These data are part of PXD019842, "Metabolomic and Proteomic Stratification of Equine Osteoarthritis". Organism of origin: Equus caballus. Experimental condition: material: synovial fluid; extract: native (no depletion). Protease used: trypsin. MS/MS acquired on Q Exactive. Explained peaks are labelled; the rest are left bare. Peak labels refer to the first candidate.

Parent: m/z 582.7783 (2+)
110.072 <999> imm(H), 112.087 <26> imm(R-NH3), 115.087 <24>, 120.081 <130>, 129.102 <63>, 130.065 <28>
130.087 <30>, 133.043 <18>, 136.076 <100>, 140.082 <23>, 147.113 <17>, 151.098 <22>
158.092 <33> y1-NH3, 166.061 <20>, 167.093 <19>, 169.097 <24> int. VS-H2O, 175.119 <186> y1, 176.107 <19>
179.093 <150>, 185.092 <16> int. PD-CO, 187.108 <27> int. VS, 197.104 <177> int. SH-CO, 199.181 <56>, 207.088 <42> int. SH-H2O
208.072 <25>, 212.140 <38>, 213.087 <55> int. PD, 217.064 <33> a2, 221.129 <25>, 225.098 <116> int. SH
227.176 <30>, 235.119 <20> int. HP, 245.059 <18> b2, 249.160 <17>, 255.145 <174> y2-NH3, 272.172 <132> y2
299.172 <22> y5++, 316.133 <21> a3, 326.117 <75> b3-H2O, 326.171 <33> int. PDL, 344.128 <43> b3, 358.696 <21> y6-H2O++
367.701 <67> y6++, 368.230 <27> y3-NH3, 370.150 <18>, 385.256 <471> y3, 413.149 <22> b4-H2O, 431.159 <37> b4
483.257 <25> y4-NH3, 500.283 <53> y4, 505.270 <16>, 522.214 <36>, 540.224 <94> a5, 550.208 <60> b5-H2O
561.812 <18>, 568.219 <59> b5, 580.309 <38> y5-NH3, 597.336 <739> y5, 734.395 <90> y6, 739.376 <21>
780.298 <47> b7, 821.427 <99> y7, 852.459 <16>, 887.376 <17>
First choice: C[Pyro-carbamidomethyl]TVSHPDLPR
Confidence: 75%